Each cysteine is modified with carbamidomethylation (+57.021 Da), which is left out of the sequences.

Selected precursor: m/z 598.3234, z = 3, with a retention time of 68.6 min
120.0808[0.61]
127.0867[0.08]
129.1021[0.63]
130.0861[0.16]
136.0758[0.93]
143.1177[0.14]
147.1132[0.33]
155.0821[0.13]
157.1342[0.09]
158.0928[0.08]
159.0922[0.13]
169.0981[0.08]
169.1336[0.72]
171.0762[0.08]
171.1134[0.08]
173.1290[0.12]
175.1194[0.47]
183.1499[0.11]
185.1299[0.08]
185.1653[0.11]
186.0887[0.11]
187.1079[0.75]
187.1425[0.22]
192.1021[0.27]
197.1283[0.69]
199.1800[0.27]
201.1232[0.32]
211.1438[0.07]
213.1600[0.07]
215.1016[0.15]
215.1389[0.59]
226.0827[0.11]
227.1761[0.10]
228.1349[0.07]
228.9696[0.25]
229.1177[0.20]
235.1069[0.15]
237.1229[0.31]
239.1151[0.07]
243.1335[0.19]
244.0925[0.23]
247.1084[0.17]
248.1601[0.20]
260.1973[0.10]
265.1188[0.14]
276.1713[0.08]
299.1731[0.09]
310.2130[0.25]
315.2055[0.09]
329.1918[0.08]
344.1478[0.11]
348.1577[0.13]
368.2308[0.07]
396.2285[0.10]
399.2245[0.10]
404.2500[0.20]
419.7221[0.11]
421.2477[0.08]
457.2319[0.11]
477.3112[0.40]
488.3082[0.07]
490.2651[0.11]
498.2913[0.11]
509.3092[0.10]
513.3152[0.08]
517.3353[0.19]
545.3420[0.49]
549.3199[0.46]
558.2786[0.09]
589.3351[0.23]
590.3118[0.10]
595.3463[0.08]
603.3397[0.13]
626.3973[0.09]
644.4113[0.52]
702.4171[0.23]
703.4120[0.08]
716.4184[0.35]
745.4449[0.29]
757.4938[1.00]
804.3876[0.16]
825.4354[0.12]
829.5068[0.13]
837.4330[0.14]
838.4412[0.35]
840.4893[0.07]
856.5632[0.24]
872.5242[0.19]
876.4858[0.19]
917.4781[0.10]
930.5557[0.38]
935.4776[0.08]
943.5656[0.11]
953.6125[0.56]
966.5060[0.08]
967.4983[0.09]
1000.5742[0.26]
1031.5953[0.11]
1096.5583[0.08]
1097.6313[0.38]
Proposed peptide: DVFKEGQLMDIIGVTK
Posterior probability: 99%
Mods: none
Formula: C80H133N19O25S
Theoretical neutral mass: 1791.9441 Da
Bond coverage: 9 of 15
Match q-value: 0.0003
Neutral mass: 1791.948 Da
Order not shown by the fragments: D1-V2, F3-K4, E5-Q7, D10-I11, G13-V14
Interpreted peaks: 120.0808 -> immonium F, 129.1021 -> y1-H2O, 130.0861 -> y1-NH3, 147.1132 -> y1, 187.1079 -> a2, 215.1016 -> b2, 237.1229 -> b4-NH3(2+), 248.1601 -> y2, 404.2500 -> y4, 490.2651 -> b4, 517.3353 -> y5, 745.4449 -> y7, 804.3876 -> b7, 876.4858 -> y8, 917.4781 -> b8

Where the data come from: Recorded for this sample: organism: Metallosphaera javensis; material: whole cells; treatment: none (host monoculture). Proteolytic enzyme: trypsin. Peptides were fragmented with HCD and the spectra were recorded on Orbitrap Exploris 480.